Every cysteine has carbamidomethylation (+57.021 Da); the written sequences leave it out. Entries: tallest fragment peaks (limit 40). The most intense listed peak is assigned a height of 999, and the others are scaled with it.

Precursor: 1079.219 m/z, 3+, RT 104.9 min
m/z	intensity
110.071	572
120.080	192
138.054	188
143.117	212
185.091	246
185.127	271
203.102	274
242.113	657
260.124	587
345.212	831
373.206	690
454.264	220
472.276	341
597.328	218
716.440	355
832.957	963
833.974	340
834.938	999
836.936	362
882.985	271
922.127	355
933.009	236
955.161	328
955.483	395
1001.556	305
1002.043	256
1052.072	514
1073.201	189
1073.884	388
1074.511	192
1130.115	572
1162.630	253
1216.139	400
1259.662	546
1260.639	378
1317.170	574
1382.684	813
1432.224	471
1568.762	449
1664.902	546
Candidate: TTGIVMDSGDGVTHTVPIYEGNALPHATLRL, probability 0.90
Mods: none; Chemical formula: C141H227N39O46S; Theoretical neutral mass: 3234.6343 Da; Intensity explained: 64%; Backbone bonds with an ion: 12 of 30; Residues whose order the peaks leave open: G9-D10, G11-V12, T15-V16, P17-L31
Peak labels: 110.071 -> H immonium, 185.091 -> b2-H2O, 185.127 -> AL internal, 203.102 -> b2, 242.113 -> b3-H2O, 260.124 -> b3, 345.212 -> a4, 373.206 -> b4, 454.264 -> b5-H2O, 472.276 -> b5, 832.957 -> y15(2+), 933.009 -> y17(2+), 1001.556 -> y18(2+), 1052.072 -> y19(2+), 1073.201 -> precursor-H2O(3+), 1130.115 -> y21(2+), 1216.139 -> y23(2+), 1259.662 -> y24(2+), 1317.170 -> y25(2+), 1382.684 -> y26(2+), 1432.224 -> y27(2+), 1664.902 -> y15

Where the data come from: Organism: Homo sapiens. Fragmentation used: HCD.